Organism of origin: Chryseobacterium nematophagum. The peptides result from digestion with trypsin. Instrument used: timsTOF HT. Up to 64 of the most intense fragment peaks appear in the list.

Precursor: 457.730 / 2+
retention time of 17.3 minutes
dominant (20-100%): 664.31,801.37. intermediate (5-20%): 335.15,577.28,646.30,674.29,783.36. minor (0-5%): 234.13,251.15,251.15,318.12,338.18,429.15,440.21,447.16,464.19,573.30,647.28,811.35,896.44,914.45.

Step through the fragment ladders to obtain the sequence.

Precursor neutral mass is 913.445 Da (m/z 457.730, charge state 2+).

We read the y series from the C-terminus, starting from water plus a proton (19.018):
y2 335.15: +316.13 = possibly C(+57.02) + R (order not shown)
y3 464.19: +129.04 = E
y4 577.28: +113.09 = L/I
y5 664.31: +87.03 = S
y6 801.37: +137.06 = H
The whole peptide (MH+) lies 113.08 above the last y ion, matching L/I

From a start of one proton (1.007), the b ions read from the N-terminal end:
b2 251.15: +250.14 = possibly H + L/I (order not shown)
b3 338.18: +87.03 = S

Combined: LHSLE(316.13 Da). These steps give only the mass of each gap. Any L could be I.

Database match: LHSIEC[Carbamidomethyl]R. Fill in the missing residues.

C[Carbamidomethyl]R weighs 316.132, for the gap of 316.13.
Calculated mass 913.444 Da; observed 913.445 Da.

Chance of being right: 0.99
What each peak is:
- y5, 664.31
- y6, 801.37
- y4, 577.28
- y6-H2O, 783.36
- y2, 335.15
- y5-H2O, 646.30
- p, 914.45
- b2, 251.15
- y3, 464.19
- y5-NH3, 647.28
- y3-NH3, 447.16
- y2-NH3, 318.12
- b3, 338.18